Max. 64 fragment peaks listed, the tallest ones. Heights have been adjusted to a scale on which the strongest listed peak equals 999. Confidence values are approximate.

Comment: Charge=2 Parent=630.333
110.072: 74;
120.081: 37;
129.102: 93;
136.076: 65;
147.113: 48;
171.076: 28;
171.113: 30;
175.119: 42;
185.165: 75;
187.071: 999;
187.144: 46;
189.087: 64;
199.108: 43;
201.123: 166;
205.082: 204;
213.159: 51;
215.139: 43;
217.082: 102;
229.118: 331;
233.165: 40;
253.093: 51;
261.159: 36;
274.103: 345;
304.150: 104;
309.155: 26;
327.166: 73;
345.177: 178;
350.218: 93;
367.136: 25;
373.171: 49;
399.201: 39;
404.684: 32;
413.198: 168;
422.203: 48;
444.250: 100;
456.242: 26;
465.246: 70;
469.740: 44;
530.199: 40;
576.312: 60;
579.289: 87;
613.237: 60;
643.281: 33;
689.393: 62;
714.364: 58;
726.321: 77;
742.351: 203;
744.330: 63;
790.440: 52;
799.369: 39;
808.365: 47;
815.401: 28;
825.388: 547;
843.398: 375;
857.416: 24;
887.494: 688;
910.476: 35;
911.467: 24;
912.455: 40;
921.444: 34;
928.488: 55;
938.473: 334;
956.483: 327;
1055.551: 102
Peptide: TN(deam)GVPTLTSVNR (prob. 99%)
Elemental formula: C52H90N16O20; Monoisotopic mass: 1258.6517 Da; Backbone bonds with an ion: 7 of 11
Annotation: 887.494 y8 | 274.103 b3 | 345.177 a4 | 217.082 b2 | 444.250 y8 2+ | 189.087 a2 | 689.393 y6 | 576.312 y5 | 790.440 y7 | 373.171 b4 | 175.119 y1

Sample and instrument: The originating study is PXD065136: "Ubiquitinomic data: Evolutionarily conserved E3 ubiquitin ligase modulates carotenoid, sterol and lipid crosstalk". Sample organism: Phaffia rhodozyma. The sample: strain: CBS 6938; genotype: wild type; material: cells; time: 12 h culture; extract: K-ε-GG ubiquitin remnant peptide enrichment. The digestion used trypsin. Instrument: Q Exactive HF-X; fragmentation: HCD.